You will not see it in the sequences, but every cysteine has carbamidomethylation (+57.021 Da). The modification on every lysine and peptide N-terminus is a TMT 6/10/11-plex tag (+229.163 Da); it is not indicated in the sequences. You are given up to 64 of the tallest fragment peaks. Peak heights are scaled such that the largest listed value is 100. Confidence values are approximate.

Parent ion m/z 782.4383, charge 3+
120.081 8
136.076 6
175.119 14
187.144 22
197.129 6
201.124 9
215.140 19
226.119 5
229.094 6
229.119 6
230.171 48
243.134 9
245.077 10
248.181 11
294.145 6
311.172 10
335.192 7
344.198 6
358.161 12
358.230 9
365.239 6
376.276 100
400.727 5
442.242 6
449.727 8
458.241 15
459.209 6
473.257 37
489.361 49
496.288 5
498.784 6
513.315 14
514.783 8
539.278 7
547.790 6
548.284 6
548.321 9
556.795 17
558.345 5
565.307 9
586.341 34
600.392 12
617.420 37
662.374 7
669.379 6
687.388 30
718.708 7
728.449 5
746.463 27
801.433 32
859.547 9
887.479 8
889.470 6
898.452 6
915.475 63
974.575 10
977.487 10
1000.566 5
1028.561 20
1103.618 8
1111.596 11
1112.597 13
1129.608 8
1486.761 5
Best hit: QDLTNNITLEDLEQLK - very strong
Calculated monoisotopic mass: 2344.2892 Da | Matched intensity: 75% | Organism: Homo sapiens
Fragment assignments: [(376.276, "y1"), (489.361, "y2"), (617.420, "y3"), (746.463, "y4"), (859.547, "y5"), (974.575, "y6"), (1103.618, "y7"), (358.230, "b1"), (473.257, "b2"), (586.341, "b3"), (687.388, "b4"), (801.433, "b5"), (915.475, "b6"), (1028.561, "b7"), (1129.608, "b8"), (1486.761, "b11"), (600.392, "y3-17"), (728.449, "y4-18"), (669.379, "b4-18"), (898.452, "b6-17"), (1111.596, "b8-18"), (558.345, "a3"), (887.479, "a6"), (1000.566, "a7"), (187.144, "int. LT-28"), (197.129, "int. LT-18"), (201.124, "int. DL-28"), (215.140, "int. LT"), (229.094, "int. NN"), (229.119, "int. DL"), (243.134, "int. LE"), (245.077, "int. ED"), (358.161, "int. LED"), (459.209, "int. TLED"), (230.171, "tag ion"), (1112.597, "b8-18 isotope")]

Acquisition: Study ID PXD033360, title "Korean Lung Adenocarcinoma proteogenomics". The sample was taken from Homo sapiens. The sample: material: lung tissue; clinical group: never-smoker lung adenocarcinoma without EGFR or ALK alteration; extract: tryptic peptides, high-pH reversed-phase fraction, global proteome; fraction: 8. Enzymatic digestion was performed using trypsin. Acquisition: HCD on Q Exactive.